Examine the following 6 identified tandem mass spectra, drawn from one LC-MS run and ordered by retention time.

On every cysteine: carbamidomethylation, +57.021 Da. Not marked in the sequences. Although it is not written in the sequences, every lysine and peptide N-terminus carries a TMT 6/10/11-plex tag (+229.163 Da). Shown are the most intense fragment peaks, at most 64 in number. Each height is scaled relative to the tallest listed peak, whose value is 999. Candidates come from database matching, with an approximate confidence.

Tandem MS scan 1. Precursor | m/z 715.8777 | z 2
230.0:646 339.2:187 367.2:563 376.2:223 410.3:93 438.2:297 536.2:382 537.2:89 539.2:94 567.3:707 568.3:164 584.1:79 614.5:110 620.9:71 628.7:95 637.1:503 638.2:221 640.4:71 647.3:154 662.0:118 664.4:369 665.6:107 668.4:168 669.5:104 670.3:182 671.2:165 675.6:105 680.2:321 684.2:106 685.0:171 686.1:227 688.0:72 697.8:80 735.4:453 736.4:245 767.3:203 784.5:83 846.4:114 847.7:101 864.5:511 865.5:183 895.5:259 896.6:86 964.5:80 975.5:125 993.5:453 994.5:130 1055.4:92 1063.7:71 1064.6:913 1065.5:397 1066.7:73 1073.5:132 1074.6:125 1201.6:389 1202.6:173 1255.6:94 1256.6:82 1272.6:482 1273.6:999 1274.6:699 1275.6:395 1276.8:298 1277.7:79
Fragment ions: 339.2 -> a_1, 367.2 -> b_1, 376.2 -> y_1, 410.3 -> a_2, 438.2 -> b_2, 536.2 -> y_2, 537.2 -> y_2 isotope, 539.2 -> a_3, 567.3 -> b_3, 568.3 -> b_3 isotope, 647.3 -> y_3-NH3, 664.4 -> y_3, 665.6 -> y_3 isotope, 668.4 -> a_4, 735.4 -> y_4, 736.4 -> y_4 isotope, 767.3 -> b_5, 846.4 -> y_5-H2O, 864.5 -> y_5, 865.5 -> y_5 isotope, 895.5 -> b_6, 896.6 -> b_6 isotope, 993.5 -> y_6, 994.5 -> y_6 isotope, 1055.4 -> b_7, 1064.6 -> y_7, 1065.5 -> y_7 isotope
Leading candidate: HAEEAQCK
Estimated probability: 0.99
Precursor neutral mass: 1429.741 Da

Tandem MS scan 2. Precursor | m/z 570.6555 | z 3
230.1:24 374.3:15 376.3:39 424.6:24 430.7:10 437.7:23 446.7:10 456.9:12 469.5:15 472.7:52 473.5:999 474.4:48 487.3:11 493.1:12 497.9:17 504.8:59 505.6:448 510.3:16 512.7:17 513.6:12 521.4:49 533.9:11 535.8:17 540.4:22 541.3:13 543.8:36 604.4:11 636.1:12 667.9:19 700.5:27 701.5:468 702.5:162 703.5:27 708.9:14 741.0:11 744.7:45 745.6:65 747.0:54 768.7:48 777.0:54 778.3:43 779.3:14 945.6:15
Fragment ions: 376.3 -> y_1, 473.5 -> y_6-H2O^2, 505.6 -> b_4^2 or y_2, 701.5 -> y_4, 702.5 -> y_4 isotope
Leading candidate: KCM[+15.9949]DPVEK
Estimated probability: 0.95
Precursor neutral mass: 1708.945 Da

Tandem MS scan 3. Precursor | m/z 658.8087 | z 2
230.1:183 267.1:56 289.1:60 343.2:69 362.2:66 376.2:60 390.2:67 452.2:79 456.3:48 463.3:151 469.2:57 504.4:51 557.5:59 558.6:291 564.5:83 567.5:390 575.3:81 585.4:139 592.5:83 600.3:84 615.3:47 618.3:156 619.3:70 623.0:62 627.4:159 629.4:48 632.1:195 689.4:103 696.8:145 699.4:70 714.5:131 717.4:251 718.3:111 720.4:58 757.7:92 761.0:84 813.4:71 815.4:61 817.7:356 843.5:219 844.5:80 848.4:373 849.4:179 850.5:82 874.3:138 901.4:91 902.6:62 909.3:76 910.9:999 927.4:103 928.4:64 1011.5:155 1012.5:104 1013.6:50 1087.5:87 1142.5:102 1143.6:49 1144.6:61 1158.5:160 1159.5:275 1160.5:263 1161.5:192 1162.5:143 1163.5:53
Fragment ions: 289.1 -> y_2-NH3, 362.2 -> a_1, 390.2 -> b_1, 452.2 -> y_3-NH3, 469.2 -> y_3, 504.4 -> b_2, 600.3 -> y_4 or b_3-H2O, 618.3 -> b_3, 619.3 -> b_3 isotope, 689.4 -> a_4, 717.4 -> b_4, 718.3 -> b_4 isotope, 813.4 -> y_6, 848.4 -> b_5, 849.4 -> b_5 isotope, 909.3 -> y_7-H2O, 927.4 -> y_7, 928.4 -> y_7 isotope, 1011.5 -> b_6, 1012.5 -> b_6 isotope, 1142.5 -> b_7, 1143.6 -> b_7 isotope
Leading candidate: CNNVMYMR
Estimated probability: 0.99
Precursor neutral mass: 1315.603 Da

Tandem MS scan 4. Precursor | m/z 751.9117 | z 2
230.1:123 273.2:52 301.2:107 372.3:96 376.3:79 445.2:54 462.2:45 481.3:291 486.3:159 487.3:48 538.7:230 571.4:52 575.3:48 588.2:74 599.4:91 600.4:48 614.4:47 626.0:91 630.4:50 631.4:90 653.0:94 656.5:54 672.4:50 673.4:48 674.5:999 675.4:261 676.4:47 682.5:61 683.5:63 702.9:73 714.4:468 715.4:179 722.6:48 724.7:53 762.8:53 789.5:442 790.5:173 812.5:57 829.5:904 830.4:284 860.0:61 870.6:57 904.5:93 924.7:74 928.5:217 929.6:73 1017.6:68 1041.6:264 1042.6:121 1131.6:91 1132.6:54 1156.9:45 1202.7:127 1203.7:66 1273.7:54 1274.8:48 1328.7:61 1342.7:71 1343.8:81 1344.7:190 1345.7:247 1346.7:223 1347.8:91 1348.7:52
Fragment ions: 273.2 -> a_1, 301.2 -> b_1, 372.3 -> b_2, 445.2 -> y_3-NH3, 462.2 -> y_3, 486.3 -> b_3, 487.3 -> b_3 isotope, 571.4 -> a_4, 575.3 -> y_4, 599.4 -> b_4, 600.4 -> b_4 isotope, 656.5 -> y_5-H2O, 674.5 -> y_5, 675.4 -> y_5 isotope, 714.4 -> b_5, 715.4 -> b_5 isotope, 789.5 -> y_6, 790.5 -> y_6 isotope, 812.5 -> b_6-NH3, 829.5 -> b_6, 830.4 -> b_6 isotope, 904.5 -> y_7, 928.5 -> b_7, 929.6 -> b_7 isotope, 1017.6 -> y_8, 1041.6 -> b_8, 1042.6 -> b_8 isotope, 1131.6 -> y_9, 1132.6 -> y_9 isotope, 1202.7 -> y_10, 1203.7 -> y_10 isotope, 1328.7 -> b_10
Leading candidate: AANLDDVLWTR
Estimated probability: 0.99
Precursor neutral mass: 1501.809 Da

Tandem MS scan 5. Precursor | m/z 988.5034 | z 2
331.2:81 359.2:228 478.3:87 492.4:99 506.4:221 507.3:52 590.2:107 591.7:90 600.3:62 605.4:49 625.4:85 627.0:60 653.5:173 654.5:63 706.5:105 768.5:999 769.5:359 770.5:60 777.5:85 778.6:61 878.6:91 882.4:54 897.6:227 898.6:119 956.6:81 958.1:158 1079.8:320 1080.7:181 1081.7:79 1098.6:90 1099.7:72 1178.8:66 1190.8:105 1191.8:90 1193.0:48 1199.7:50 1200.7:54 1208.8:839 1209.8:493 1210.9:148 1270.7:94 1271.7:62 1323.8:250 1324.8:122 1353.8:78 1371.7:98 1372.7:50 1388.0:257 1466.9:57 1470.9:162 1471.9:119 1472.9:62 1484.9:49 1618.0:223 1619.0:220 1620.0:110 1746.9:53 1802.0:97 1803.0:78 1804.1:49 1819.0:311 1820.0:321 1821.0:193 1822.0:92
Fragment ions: 359.2 -> b_1, 478.3 -> a_2, 492.4 -> y_4, 506.4 -> b_2, 507.3 -> b_2 isotope, 625.4 -> a_3, 653.5 -> b_3, 654.5 -> b_3 isotope, 706.5 -> y_6, 768.5 -> b_4, 769.5 -> b_4 isotope, 777.5 -> y_7, 878.6 -> y_8, 897.6 -> b_5, 898.6 -> b_5 isotope, 956.6 -> a_6, 1079.8 -> y_10, 1080.7 -> y_10 isotope, 1098.6 -> b_7, 1099.7 -> b_7 isotope, 1190.8 -> y_11-H2O, 1191.8 -> y_11-H2O isotope, 1199.7 -> b_8, 1208.8 -> y_11, 1209.8 -> y_11 isotope, 1270.7 -> b_9, 1271.7 -> b_9 isotope, 1323.8 -> y_12, 1324.8 -> y_12 isotope, 1353.8 -> b_10-H2O, 1371.7 -> b_10, 1372.7 -> b_10 isotope, 1466.9 -> b_11-H2O, 1470.9 -> y_13, 1471.9 -> y_13 isotope, 1484.9 -> b_11, 1618.0 -> y_14, 1619.0 -> y_14 isotope, 1802.0 -> b_14, 1803.0 -> b_14 isotope
Leading candidate: EFFDESNTATIGFLR
Estimated probability: 0.99
Precursor neutral mass: 1974.992 Da

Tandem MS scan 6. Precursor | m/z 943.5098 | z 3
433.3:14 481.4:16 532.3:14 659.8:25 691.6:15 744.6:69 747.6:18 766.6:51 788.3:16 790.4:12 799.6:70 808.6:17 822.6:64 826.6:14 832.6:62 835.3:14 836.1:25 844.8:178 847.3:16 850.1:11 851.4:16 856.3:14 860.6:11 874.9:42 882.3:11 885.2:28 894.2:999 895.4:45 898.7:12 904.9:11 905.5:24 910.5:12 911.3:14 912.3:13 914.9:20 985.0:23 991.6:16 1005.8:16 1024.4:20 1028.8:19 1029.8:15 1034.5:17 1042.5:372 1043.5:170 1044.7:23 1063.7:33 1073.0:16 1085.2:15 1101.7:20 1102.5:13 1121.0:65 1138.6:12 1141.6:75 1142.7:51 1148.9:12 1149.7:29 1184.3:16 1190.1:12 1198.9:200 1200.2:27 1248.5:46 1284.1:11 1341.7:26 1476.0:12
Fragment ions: 744.6 -> b_10^2, 844.8 -> b_12^2, 885.2 -> b_13-H2O^2, 894.2 -> b_13^2, 1024.4 -> y_11-H2O, 1042.5 -> y_11, 1043.5 -> y_11 isotope, 1141.6 -> y_12, 1142.7 -> y_12 isotope, 1198.9 -> b_20^2, 1341.7 -> y_14
Leading candidate: STAKDPCVGISLVPGDLAGVVADE
Estimated probability: 0.99
Precursor neutral mass: 2827.508 Da

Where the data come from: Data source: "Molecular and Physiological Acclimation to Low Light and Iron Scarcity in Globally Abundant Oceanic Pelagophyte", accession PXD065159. Sample species: Pelagomonas calceolata. Cell pellets lysed, proteins reduced, alkylated, trypsin digested, C18 desalted, TMT10plex labelled with pooled reference channels, five sets fractionated by high-pH C18 and analysed on an LTQ Orbitrap Velos. Experimental condition: strain: CCMP1756; material: cells; medium: Aquil synthetic seawater; mixed conditions: iron replete, deplete and resupply at high and low light, day and night, plus pooled reference; fraction: 9. enzyme=trypsin. Spectra were recorded on LTQ Orbitrap Velos using CID fragmentation. The fragment scans are low resolution (about ±0.5 m/z).